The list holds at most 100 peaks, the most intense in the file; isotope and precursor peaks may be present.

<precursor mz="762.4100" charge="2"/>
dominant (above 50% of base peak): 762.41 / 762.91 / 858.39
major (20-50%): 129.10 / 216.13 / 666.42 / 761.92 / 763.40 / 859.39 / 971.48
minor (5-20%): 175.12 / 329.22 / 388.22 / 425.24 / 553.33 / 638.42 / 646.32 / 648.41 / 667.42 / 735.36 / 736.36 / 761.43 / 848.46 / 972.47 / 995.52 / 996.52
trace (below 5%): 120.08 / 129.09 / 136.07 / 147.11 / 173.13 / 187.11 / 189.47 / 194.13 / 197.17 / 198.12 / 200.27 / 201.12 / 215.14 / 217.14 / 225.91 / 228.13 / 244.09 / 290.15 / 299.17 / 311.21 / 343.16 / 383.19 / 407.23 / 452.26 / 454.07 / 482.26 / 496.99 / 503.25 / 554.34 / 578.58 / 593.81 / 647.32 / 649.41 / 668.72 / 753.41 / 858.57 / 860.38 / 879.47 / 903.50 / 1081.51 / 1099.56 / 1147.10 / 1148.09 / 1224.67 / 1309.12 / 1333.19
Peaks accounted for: 175.12: y1; 290.15: y2; 646.32: y5; 858.39: y7; 971.48: y8; 593.81: y10++; 425.24: b4; 553.33: b5; 666.42: b6; 407.23: b4-H2O; 648.41: b6-H2O; 638.42: a6; 753.41: prec-H2O++; 762.41: prec++; 173.13: int. LS-CO; 198.12: int. SK-H2O; 201.12: int. LS; 216.13: int. SK; 228.13: int. IN; 311.21: int. LSK-H2O; 329.22: int. LSK; 343.16: int. IND; 217.14: int. SK iso1; 554.34: b5 iso1; 647.32: y5 iso1; 649.41: b6-H2O iso1; 667.42: b6 iso1; 762.91: prec++ iso1; 859.39: y7 iso1; 972.47: y8 iso1
Rank 1: [Gln->pyro-Glu]-QILSKIPDEINDR (confidence 99%)
Formula: C66H110N18O23
Calculated mass: 1522.7991 Da
Precursor mass error: +4.1 ppm
Cleavages seen: 7 of 12
Protein match: Programmed cell death protein 10 (PDCD10, Q9BUL8)
Organism: Homo sapiens
Stretches of unproven order: Q1-L3, P7-D8, E9-N11

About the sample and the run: The specimen is from Homo sapiens. Cleavage enzyme: trypsin. Acquired with HCD fragmentation.